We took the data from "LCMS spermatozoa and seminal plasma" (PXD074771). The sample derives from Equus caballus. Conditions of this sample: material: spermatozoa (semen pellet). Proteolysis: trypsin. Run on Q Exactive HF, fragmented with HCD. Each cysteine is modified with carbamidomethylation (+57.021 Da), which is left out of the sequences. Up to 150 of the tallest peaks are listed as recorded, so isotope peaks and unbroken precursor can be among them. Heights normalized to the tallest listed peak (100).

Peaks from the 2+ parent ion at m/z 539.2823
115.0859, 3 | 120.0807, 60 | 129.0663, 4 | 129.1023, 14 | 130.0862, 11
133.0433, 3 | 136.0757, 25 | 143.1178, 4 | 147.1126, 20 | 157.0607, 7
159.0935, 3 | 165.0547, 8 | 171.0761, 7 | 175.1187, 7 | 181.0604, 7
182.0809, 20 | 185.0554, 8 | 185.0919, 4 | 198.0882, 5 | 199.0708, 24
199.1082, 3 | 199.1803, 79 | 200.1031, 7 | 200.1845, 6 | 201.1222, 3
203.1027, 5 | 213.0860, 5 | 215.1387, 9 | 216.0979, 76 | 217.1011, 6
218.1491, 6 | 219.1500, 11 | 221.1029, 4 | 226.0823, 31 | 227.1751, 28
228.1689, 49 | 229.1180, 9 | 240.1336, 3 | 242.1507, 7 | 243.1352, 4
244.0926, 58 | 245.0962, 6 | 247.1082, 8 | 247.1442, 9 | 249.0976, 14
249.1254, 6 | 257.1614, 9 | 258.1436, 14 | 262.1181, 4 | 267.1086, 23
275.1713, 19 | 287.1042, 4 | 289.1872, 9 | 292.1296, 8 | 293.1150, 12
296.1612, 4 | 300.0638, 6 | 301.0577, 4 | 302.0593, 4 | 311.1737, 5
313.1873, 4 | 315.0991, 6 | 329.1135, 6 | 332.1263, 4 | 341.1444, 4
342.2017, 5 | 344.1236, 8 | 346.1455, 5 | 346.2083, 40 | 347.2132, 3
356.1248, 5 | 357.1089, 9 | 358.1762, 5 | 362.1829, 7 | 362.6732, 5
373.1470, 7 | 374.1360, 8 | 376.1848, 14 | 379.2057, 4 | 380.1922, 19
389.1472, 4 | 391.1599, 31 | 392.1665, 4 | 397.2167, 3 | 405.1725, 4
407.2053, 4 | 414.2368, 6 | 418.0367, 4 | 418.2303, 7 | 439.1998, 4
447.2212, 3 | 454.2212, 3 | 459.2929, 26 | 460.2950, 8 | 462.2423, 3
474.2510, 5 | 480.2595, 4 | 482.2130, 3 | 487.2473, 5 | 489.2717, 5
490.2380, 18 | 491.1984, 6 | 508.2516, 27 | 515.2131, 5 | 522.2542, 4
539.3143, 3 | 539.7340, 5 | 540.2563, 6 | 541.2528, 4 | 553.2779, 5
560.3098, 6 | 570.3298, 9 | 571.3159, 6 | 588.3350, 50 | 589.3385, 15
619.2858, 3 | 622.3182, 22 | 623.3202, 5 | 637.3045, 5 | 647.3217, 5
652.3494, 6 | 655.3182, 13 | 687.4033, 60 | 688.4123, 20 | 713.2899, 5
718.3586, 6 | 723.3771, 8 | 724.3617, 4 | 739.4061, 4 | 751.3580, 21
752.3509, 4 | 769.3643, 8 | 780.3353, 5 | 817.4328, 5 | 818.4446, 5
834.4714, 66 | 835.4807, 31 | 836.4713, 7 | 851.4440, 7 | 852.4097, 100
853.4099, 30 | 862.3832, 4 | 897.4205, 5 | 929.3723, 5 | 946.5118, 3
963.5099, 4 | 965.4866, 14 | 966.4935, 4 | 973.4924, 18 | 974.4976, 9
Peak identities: imm F (120.0807), y1-H2O (129.1023), y1-NH3 (130.0862), y1 (147.1126), internal AQ (200.1031), internal VE-CO (201.1222), internal EI-CO (215.1387), a2 (216.0979), a2 M+1 (217.1011), internal FV-CO (219.1500), b2-H2O (226.0823), internal VE (229.1180), internal EI (243.1352), b2 (244.0926), b2 M+1 (245.0962), internal FV (247.1442), y2-H2O (257.1614), y2-NH3 (258.1436), y2 (275.1713), internal IAQ (313.1873), internal VEI (342.2017), y3 (346.2083), y3 M+1 (347.2132), internal EFV-H2O (358.1762), b3-H2O (373.1470), b3-NH3 (374.1360), internal EFV (376.1848), b3 (391.1599), b3 M+1 (392.1665), y4 (459.2929), y4 M+1 (460.2950), internal FVEI (489.2717), y5-H2O (570.3298), y5 (588.3350), y5 M+1 (589.3385), y6 (687.4033), y6 M+1 (688.4123), y7 (834.4714), y7 M+1 (835.4807), y8 (963.5099)
ID: NEFVEIAQK
ID confidence: 0.99
Mods: none
Elemental formula: C48H76N12O16
Error: -0.2 ppm
Matched intensity: 44%
Bonds covered: 8 of 8
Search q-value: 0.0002
Residues whose order the peaks leave open: none
Probable second peptide in the scan: IITEGFEAAK, charge 2, m/z 539.79; its peaks: y2 (218.1491), b2 (227.1751), y3 (289.1872), y4 (418.2303), y6 (622.3182), y7 (751.3580), y8 (852.4097), y9 (965.4866)